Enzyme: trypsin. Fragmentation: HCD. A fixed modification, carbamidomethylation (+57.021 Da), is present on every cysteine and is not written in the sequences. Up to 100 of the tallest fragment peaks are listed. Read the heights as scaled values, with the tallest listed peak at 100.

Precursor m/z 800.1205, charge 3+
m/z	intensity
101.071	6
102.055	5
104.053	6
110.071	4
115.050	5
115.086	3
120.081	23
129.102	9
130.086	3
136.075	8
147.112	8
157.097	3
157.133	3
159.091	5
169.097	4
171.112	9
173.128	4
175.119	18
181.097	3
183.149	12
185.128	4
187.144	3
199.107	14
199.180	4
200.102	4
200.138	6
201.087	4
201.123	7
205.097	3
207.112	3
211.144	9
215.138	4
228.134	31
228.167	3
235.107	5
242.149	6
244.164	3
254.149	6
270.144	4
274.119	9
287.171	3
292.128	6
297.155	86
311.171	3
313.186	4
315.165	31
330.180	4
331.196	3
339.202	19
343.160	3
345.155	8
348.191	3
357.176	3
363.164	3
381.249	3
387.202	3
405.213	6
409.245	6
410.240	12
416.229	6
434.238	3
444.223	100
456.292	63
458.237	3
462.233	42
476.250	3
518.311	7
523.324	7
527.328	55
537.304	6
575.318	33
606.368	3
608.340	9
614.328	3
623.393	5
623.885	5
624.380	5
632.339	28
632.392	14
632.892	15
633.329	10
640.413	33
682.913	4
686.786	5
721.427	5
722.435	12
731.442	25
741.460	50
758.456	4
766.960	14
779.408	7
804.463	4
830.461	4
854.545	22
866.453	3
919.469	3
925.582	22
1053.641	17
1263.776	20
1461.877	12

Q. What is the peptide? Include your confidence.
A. [Carbamyl]-ALSFLGFSAPTPIQALTLAPAIR (very high)

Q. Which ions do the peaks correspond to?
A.
mz,ion
175.119,y1
456.292,y4
527.328,y5
640.413,y6
741.460,y7
854.545,y8
925.582,y9
1053.641,y10
1263.776,y12
632.392,y12++
682.913,y13++
1461.877,y14
731.442,y14++
766.960,y15++
115.050,b1
228.134,b2
315.165,b3
462.233,b4
575.318,b5
632.339,b6
779.408,b7
623.885,y12-NH3++
722.435,y14-H2O++
297.155,b3-H2O
444.223,b4-H2O
614.328,b6-H2O
919.469,b9-H2O
200.138,a2
287.171,a3
434.238,a4
157.133,int. AL-CO
169.097,int. AP
171.112,int. LG
173.128,int. LS-CO
181.097,int. PT-H2O
183.149,int. PI-CO
185.128,int. AL
187.144,int. LT-CO
199.107,int. PT
200.102,int. QA
201.123,int. LS
205.097,int. GF
207.112,int. SF-CO
211.144,int. PI
215.138,int. LT
235.107,int. SF
242.149,int. IQ
270.144,int. APT
274.119,int. GFS-H2O
292.128,int. GFS
313.186,int. IQA
330.180,int. LSF-H2O
339.202,int. PIQ
348.191,int. LSF
357.176,int. SAPT
363.164,int. GFSA
405.213,int. SFLG
409.245,int. PTPI
410.240,int. PIQA
523.324,int. PIQAL
537.304,int. PTPIQ
608.340,int. PTPIQA
101.071,imm. Q
120.081,imm. F
624.380,y12-NH3++ M+1
632.892,y12++ M+1

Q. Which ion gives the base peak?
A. The peak at m/z 444.223 is assigned to b4-H2O, which represents the first 4 residues (ALSF), charge 1+ after loss of water.